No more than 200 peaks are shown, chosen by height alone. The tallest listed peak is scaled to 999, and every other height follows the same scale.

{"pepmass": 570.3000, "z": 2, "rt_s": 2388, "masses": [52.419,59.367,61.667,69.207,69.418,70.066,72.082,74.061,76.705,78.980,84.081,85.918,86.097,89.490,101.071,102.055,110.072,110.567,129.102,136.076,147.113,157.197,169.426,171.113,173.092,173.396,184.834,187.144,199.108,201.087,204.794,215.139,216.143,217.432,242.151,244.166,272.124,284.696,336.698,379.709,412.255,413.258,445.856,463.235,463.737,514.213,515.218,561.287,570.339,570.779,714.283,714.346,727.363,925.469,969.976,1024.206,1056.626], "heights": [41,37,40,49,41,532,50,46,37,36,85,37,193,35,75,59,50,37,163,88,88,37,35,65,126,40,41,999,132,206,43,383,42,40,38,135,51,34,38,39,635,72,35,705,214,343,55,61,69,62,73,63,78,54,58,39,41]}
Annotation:
- 187.144: a2
- 463.235: y9++
- 412.255: y4
- 70.066: imm(P)
- 215.139: b2
- 514.213: internal PTEAD
- 463.737: y9++ isotope
- 201.087: internal EA
- 86.097: imm(L/I)
- 129.102: y1-H2O
- 244.166: y2
- 199.108: internal PT
- 173.092: internal EA-CO
- 147.113: y1
- 84.081: imm(K-NH3)
- 727.363: y7
- 413.258: y4 isotope
- 171.113: internal PT-CO
- 102.055: imm(E)
- 515.218: internal PTEAD isotope
- 925.469: y9
- 74.061: a1
- 216.143: b2 isotope
Assignment: TLPTEADPAPK
Posterior probability: 0.99
Lower-ranked matches: none
PTMs: none; Calculated mass: 1138.5870 Da; Bond coverage: 5 of 10; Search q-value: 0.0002; Source protein: 60S ribosomal protein L20 (CNAG_04726, J9VTC1); Residues: 13-23; Organism: Cryptococcus neoformans; Residues whose order the peaks leave open: T1-L2, P3-T4, E5-D7, P8-A9

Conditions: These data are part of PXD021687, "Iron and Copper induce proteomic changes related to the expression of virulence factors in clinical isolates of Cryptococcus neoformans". The analysed material came from Cryptococcus neoformans VNI. Recorded for this sample: strain: clinical isolate 2807 (VNI); material: cytoplasmic protein extract of yeast cells; medium: minimal medium. Cleaved with trypsin. Run on Q Exactive HF.